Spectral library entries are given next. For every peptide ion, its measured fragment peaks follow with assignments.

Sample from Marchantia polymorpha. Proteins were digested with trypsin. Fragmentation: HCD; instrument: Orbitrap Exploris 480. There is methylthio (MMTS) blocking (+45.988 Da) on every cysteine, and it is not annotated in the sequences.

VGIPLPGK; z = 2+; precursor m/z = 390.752
129.102 55 a2
130.086 19 y1-NH3
131.070 12
143.118 11
147.113 62 y1
155.081 16 internal-PG
157.097 78 b2
173.092 26
173.128 10
183.149 84 internal-IP-CO
186.123 19 y2-H2O
204.134 115 y2
211.144 52 internal-IP
225.159 13
256.165 70 y5++
268.166 30 internal-GIP
270.180 16 b3
283.176 40 y3-H2O
301.186 999 y3
414.270 44 y4
511.323 246 y5
559.253 12
624.404 21 y6
681.428 55 y7
Confidence: very strong, 99%

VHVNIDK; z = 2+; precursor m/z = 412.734
129.102 436 y1-H2O
130.086 326 y1-NH3
130.602 36
136.075 58
136.987 36
138.066 61
147.113 510 y1
164.118 112
166.061 487
170.556 33
171.077 34
175.118 37
193.145 37
209.140 396 a2
214.119 239 internal-VN
220.108 269
226.119 89
229.118 42 internal-ID
235.143 36
237.119 73
237.134 928 b2
244.130 55 y2-H2O
245.113 50 y2-NH3
262.139 351 y2
268.170 43
284.094 48
320.325 35
333.166 76
336.203 127 b3
351.177 115 internal-HVN
363.200 999 y6++
375.224 164 y3
418.079 35
436.267 65
437.311 34
442.228 38 internal-VNID
450.245 172 b4
464.260 119 internal-HVNI
472.238 48 y4-NH3
489.266 243 y4
579.287 197
588.334 610 y5
725.395 125 y6
818.919 33
836.589 39
Confidence: very strong, 99%

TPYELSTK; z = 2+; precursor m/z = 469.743
120.081 493
127.087 75
129.102 356 y1-H2O
130.086 220 y1-NH3
136.075 375 Imm-Y
143.118 31
147.113 304 y1
153.102 65
155.081 50
158.092 27
159.076 35
171.113 434 a2
173.128 29 internal-LS-CO
175.119 83
181.097 41 b2-H2O
183.113 28 internal-LS-H2O
187.108 30
189.087 32 internal-ST
197.128 34
199.107 195 b2
201.123 47 internal-LS
215.139 41
219.149 264
230.150 55 y2-H2O
233.128 371 internal-PY-CO
234.145 107
247.144 38
248.160 191 y2
261.123 165 internal-PY
265.118 72 internal-YE-CO
276.134 30
282.145 30
293.113 152 internal-YE
311.171 30
312.155 50
317.181 27 y3-H2O
335.192 292 y3
344.160 28 b3-H2O
362.171 42 b3
372.225 31
390.166 161 internal-PYE
406.198 60 internal-YEL
410.216 63 y7-H2O++
413.160 29
419.221 999 y7++
420.689 55
430.266 31 y4-H2O
448.276 276 y4
464.235 103
491.213 47 b4
503.252 81 internal-PYEL
559.309 129 y5-H2O
563.302 59
577.318 430 y5
590.285 28 internal-PYELS
658.354 56
691.363 233
695.281 32
704.363 36
722.370 70 y6-H2O
740.381 955 y6
743.320 32
837.434 284 y7
916.400 68
Confidence: very strong, 99%

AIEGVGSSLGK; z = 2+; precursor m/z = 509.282
129.102 52 y1-H2O
130.086 16 y1-NH3
143.081 27
147.113 41 y1
157.097 13 internal-GV
157.133 999 a2
169.061 18 internal-EG-H2O
185.128 305 b2
186.123 21 y2-H2O
187.071 37 internal-EG
197.128 12
204.134 130 y2
214.082 20
215.139 34 internal-IE-CO
240.134 54 internal-SLG-H2O
243.133 29 internal-IE
258.144 10 internal-SLG
268.128 32 internal-EGV-H2O
286.139 22 internal-EGV
300.155 13 internal-IEG
314.171 21 b3
317.218 84 y3
325.150 41
327.166 21
328.149 15
345.177 12 internal-GSSL
357.176 19
371.192 21 b4
384.187 14
394.171 17
402.197 13
404.249 82 y4
412.181 20
442.265 10
463.192 23
473.271 20 y5-H2O
481.204 25
483.254 12
491.281 67 y5
499.215 11
530.292 25 y6-H2O
548.303 325 y6
594.286 12
602.313 11
612.297 19
632.325 16
647.372 67 y7
686.379 13 y8-H2O
704.392 301 y8
745.407 19
797.413 17
815.424 145 y9-H2O
833.435 388 y9
874.452 15
Confidence: very strong, 99%

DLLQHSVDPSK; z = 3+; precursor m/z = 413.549
120.081 103
129.102 141 y1-H2O
130.086 98 y1-NH3
131.118 95
136.075 22
138.091 20
141.102 88
147.113 165 y1
156.102 62
157.097 25 y3-H2O++
171.112 16
174.055 18
175.118 18
183.113 100
184.097 27
185.092 44 internal-PS
199.180 20
201.123 999 a2
214.086 21
216.134 35 y2-H2O
219.113 15
221.103 31
225.098 49 internal-HS
225.123 37
226.118 16
229.118 98 b2
234.144 147 y2
242.150 52 internal-LQ
244.129 18
244.165 20
248.114 25
249.098 63
266.125 24 internal-QH
304.177 19
313.186 59 y3-H2O
331.197 585 y3
336.129 24
376.190 20 y7-H2O++
379.208 61 internal-LQH
385.195 95 y7++
389.193 16
421.182 41
431.706 19
439.193 224 internal-HSVD
440.224 42
440.712 89 y8-NH3++
446.223 47 y4
458.252 30
466.240 18 internal-LQHS
488.248 17
505.766 46 y9++
531.311 17
532.214 28
545.291 25 y5
549.238 76
550.224 89
567.251 18
632.324 134 y6
645.298 31
662.325 23
680.335 113
751.374 27 y7-H2O
769.383 167 y7
880.412 17 y8-NH3
Confidence: very strong, 99%